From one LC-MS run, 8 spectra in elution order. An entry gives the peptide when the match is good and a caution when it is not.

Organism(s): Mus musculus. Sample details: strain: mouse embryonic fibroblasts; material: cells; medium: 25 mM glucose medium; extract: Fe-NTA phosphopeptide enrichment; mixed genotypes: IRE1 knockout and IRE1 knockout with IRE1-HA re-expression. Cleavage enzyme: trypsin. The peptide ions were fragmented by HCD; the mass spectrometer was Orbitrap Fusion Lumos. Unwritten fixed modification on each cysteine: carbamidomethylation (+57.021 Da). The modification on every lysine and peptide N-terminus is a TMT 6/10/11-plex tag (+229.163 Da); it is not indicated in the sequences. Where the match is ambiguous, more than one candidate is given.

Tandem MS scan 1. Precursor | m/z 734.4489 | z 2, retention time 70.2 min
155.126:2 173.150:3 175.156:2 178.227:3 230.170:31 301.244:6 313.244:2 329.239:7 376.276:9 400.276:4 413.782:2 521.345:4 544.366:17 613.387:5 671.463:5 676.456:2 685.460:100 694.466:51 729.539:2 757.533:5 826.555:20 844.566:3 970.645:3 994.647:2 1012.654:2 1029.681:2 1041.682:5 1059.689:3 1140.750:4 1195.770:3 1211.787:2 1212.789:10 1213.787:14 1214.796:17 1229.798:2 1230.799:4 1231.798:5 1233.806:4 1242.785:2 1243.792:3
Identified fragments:
ion	m/z
y1	376.276
y3	544.366
b1	329.239
b2	400.276
b3	757.533
y4-H3PO4	613.387
y5-H3PO4	970.645
y6-H3PO4	1041.682
y6-H3PO4++	521.345
b4-H3PO4	826.555
b4-H3PO4++	413.782
b6-H3PO4	994.647
a1	301.244
a3	729.539
parent-H3PO4++	685.460
intact tag	230.170
Top hit: VAKS[Phospho]PAK (99%)

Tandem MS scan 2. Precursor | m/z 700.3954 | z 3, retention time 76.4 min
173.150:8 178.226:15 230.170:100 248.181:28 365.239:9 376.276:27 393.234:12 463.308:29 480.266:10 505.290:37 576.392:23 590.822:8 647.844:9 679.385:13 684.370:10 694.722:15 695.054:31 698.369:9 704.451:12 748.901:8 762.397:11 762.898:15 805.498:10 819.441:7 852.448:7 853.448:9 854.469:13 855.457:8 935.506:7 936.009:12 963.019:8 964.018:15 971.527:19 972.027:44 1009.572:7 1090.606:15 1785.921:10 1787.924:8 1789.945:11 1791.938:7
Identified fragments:
ion	m/z
y1	376.276
y2	463.308
y3	576.392
y4	704.451
y5	805.498
y8	1090.606
b1	393.234
b2	480.266
b5	1009.572
b5++	505.290
b7++	590.822
b8++	647.844
b9++	698.369
b10++	762.397
b12-H2O++	853.448
a1	365.239
parent-NH3+++	694.722
intact tag	230.170
parent-NH3+++ M+1	695.054
b10++ M+1	762.898
Top hit: YSGKDGNNTQLSK (99%)

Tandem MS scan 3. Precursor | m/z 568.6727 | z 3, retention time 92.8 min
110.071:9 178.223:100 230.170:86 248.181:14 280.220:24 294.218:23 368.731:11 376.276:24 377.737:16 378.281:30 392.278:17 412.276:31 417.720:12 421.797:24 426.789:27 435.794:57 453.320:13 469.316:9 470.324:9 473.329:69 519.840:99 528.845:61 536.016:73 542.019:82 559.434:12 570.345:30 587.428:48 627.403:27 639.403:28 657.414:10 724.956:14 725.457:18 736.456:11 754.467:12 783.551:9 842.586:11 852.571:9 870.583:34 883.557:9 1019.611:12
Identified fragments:
ion	m/z
y1	376.276
y2	473.329
y5++	417.720
b1	587.428
b1++	294.218
b3	783.551
b3++	392.278
b4	870.583
b4++	435.794
y4-H3PO4	639.403
y5-H3PO4	736.456
y5-H3PO4++	368.731
y8-H3PO4	1019.611
b4-H2O	852.571
b4-H2O++	426.789
a1	559.434
a4	842.586
parent-H3PO4+++	536.016
intact tag	230.170
Top hit: KPVSPPS[Phospho]PK (65%) or KPVS[Phospho]PPSPK (30%)

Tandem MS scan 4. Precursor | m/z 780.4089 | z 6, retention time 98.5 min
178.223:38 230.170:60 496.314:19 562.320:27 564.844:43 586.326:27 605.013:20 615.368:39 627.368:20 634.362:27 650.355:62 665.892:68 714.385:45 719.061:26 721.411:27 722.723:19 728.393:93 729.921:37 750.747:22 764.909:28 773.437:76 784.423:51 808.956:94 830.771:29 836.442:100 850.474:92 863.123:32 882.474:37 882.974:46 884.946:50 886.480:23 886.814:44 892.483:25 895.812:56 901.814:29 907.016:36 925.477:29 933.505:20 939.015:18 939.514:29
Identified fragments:
ion	m/z
y3	634.362
y4++	496.314
y5++	564.844
y6++	615.368
y7++	665.892
y8++	729.921
y9++	773.437
y10++	808.956
y11++	882.474
y12++	939.015
b3	562.320
b9++	586.326
b10++	650.355
b11++	714.385
b14++	884.946
b16+++	728.393
b18+++	784.423
y8-NH3++	721.411
y11-CH4SO++	850.474
y12-CH4SO++	907.016
int PDGK	627.368
intact tag	230.170
y11++ M+1	882.974
y12++ M+1	939.514
Top hit: GFQPSRPTAQQEPDGKPASS[Phospho]PVIM[Oxidation]ASQTTHKEEK (75%) or GFQPSRPTAQQEPDGKPAS[Phospho]SPVIM[Oxidation]ASQTTHKEEK (20%)

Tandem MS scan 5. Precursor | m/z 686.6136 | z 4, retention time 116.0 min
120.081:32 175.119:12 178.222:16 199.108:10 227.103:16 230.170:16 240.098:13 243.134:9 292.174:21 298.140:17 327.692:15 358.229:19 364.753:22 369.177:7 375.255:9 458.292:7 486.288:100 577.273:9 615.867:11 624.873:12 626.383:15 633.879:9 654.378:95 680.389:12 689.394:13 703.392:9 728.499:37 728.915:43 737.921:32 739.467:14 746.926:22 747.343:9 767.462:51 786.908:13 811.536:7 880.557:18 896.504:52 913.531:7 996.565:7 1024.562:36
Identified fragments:
ion	m/z
y1	175.119
y4	728.499
y4++	364.753
y12++	786.908
b1	358.229
b2	486.288
b4	654.378
b5	767.462
b6	896.504
b7	1024.562
y5-H3PO4	811.536
y10-H3PO4++	624.873
y11-H3PO4++	689.394
y12-H3PO4++	737.921
a2	458.292
a4	626.383
a5	739.467
a7	996.565
int PE-CO	199.108
int PE	227.103
int LE	243.134
int PEA	298.140
int PEAA	369.177
int PEAAAH	577.273
imm(F)	120.081
intact tag	230.170
Top hit: QQPALEQFPEAAAHST[Phospho]PVKR (95%)

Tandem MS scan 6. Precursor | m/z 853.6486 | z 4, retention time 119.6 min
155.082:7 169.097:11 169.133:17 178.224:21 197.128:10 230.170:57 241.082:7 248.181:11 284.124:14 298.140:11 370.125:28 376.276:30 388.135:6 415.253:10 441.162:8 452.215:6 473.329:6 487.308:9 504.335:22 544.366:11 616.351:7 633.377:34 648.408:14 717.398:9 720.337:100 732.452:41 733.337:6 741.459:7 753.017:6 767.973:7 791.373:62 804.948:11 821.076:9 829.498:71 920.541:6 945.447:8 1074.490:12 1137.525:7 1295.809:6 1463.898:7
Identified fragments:
ion	m/z
y1	376.276
y2	504.335
y3	633.377
y4	732.452
y5	829.498
y5++	415.253
b5	720.337
b6	791.373
b8	945.447
b9	1074.490
y2-NH3	487.308
y3-NH3	616.351
int PG	155.082
int AP	169.097
int PV-CO	169.133
int PV	197.128
int DAP	284.124
int ETEK	717.398
intact tag	230.170
Top hit: SNSSDAPGEES[Phospho]S[Phospho]SETEKEIPVEQK (20%) or SNSSDAPGEES[Phospho]SS[Phospho]ETEKEIPVEQK (20%) or SNSSDAPGEESS[Phospho]S[Phospho]ETEKEIPVEQK (20%) or SNSSDAPGEES[Phospho]SSET[Phospho]EKEIPVEQK (10%) or another sequence or form (30%)

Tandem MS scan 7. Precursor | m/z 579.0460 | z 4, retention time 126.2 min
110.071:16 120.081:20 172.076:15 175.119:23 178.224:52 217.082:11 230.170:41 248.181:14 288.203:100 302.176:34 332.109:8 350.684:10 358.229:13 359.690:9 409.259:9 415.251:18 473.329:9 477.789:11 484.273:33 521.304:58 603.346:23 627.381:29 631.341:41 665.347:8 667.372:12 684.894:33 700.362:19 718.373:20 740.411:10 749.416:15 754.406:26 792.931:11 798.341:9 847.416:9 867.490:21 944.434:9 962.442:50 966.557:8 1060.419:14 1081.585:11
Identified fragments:
ion	m/z
y1	175.119
y2	288.203
y5++	409.259
y6++	477.789
y7++	521.304
y9++	627.381
y10++	684.894
y11++	749.416
y12++	792.931
b1	358.229
b2	415.251
b7	1060.419
y11-H2O++	740.411
b3-H3PO4	484.273
b4-H3PO4	631.341
b5-H3PO4	718.373
b5-H2O	798.341
b6-H3PO4	847.416
b7-H3PO4	962.442
int SE	217.082
int SED	332.109
int HKGD	667.372
imm(H)	110.071
imm(F)	120.081
intact tag	230.170
Top hit: QGS[Phospho]FSEDVISHKGDLR (99%)

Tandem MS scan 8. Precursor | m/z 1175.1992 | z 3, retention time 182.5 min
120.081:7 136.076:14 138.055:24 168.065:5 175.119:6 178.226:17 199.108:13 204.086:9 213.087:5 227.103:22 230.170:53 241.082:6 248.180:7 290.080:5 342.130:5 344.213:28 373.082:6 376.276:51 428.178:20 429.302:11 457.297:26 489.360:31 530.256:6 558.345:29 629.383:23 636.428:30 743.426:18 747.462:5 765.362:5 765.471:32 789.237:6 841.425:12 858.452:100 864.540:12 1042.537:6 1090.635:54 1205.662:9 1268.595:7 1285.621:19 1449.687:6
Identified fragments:
ion	m/z
y1	376.276
y2	489.360
y3	636.428
y4	765.471
y5	864.540
y7	1090.635
y8	1205.662
b1	344.213
b2	457.297
b3	558.345
b4	629.383
b5	743.426
b6	858.452
b8	1042.537
b10	1285.621
y4-H2O	747.462
b6-NH3	841.425
b10-NH3	1268.595
a2	429.302
int PE-CO	199.108
int DP	213.087
int PE	227.103
int CE	290.080
int EDP	342.130
int DPSQ	428.178
imm(F)	120.081
imm(Y)	136.076
intact tag	230.170
Top hit: NLTANDPSQDYVAS[Phospho]DCEEDPEVEFLK (65%) or NLTANDPSQDY[Phospho]VASDCEEDPEVEFLK (30%)